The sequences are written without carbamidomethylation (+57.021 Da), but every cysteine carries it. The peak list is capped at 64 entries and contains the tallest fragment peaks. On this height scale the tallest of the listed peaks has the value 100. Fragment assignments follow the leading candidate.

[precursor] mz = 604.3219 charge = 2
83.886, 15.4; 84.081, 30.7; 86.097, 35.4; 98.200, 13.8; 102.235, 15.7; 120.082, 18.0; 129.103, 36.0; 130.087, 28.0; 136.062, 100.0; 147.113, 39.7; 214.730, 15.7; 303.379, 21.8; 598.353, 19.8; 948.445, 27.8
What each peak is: nothing assigned
Candidate: no confident match
Measured neutral mass: 1206.629 Da

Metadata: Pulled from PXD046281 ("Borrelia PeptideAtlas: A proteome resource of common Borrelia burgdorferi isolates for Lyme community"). The material is from Borreliella burgdorferi. Conditions of this sample: strain: B31-5A4; method: Q Exactive.